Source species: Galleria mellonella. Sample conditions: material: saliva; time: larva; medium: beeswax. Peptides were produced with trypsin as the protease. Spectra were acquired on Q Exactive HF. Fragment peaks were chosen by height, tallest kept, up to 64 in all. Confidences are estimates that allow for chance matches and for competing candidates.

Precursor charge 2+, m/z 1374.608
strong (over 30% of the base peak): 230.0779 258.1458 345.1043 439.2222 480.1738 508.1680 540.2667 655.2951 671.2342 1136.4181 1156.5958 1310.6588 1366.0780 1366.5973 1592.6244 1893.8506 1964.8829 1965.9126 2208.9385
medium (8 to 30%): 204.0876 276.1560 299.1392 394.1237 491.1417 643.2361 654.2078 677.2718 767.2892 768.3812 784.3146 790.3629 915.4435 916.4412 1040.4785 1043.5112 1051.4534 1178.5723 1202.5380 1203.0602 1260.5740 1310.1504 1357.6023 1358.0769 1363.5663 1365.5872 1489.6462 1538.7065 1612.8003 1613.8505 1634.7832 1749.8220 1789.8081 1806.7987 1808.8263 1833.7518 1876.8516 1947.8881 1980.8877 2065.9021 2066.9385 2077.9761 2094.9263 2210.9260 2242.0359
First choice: NDDYYLASGDNINDIQFIDTYEK, carrying a sodium ion in place of a proton (+21.982 Da) at an undetermined site (0.90)
Protein: Arylphorin (LOC113516268, Q24995)
Position in protein: 317-339
Measured neutral mass: 2747.201 Da
Peak labels: 230.08 is b2; 258.15 is y2-H2O; 276.16 is y2; 345.10 is b3; 394.12 is int(DDY); 439.22 is y3; 480.17 is a4; 491.14 is b4-NH3; 508.17 is b4; 540.27 is y4; 643.24 is a5; 654.21 is b5-NH3; 655.30 is y5; 671.23 is b5; 767.29 is b6-NH3; 768.38 is y6; 784.31 is b6; 915.44 is y7; 916.44 is y7 isotope; 1043.51 is y8; 1136.42 is b10; 1156.60 is y9; 1202.54 is y20^2; 1363.57 is b12; 1365.59 is prec-H2O^2; 1366.08 is prec-NH3^2; 1592.62 is b14; 1612.80 is y13; 1749.82 is y14; 1789.81 is y15-NH3; 1806.80 is y15; 1833.75 is b16; 1876.85 is y16-NH3; 1893.85 is y16; 1947.89 is y17-NH3; 1964.88 is y17; 2077.98 is y18; 2208.94 is b19